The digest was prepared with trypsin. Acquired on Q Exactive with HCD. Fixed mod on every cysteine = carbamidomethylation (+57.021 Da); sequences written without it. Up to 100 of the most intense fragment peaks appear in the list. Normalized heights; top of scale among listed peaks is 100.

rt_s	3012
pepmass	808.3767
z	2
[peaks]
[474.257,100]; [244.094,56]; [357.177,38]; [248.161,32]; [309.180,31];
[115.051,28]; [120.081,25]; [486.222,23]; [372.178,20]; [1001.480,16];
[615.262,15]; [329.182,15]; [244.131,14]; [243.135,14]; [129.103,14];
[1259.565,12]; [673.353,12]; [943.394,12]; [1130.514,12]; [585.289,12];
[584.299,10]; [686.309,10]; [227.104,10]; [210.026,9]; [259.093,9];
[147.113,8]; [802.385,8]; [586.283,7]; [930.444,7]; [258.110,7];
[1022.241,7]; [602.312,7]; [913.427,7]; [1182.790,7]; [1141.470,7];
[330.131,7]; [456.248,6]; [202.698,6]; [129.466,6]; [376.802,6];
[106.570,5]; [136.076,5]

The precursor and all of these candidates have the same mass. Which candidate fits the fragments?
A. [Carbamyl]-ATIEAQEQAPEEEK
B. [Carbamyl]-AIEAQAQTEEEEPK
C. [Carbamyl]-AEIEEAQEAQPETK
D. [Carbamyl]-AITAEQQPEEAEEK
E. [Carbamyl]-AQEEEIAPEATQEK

C, [Carbamyl]-AEIEEAQEAQPETK. Matches among the b and y ions: 3 for A, 4 for B, 17 for C, 3 for D and 3 for E.

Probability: 0.90
Peaks accounted for:
y_1: 147.113
y_2: 248.161
y_4: 474.257
y_5: 602.312
y_6: 673.353
y_7: 802.385
y_8: 930.444
y_9: 1001.480
y_10: 1130.514
y_11: 1259.565
b_1: 115.051
b_2: 244.094
b_3: 357.177
b_4: 486.222
b_5: 615.262
b_6: 686.309
b_8: 943.394
y_1-H2O: 129.103
y_4-H2O: 456.248
y_5-H2O: 584.299
y_5-NH3: 585.289
y_8-NH3: 913.427
a_3: 329.182
internal PE: 227.104
internal EI: 243.135
internal QE: 258.110
internal EE: 259.093
internal EEA: 330.131
internal EIE: 372.178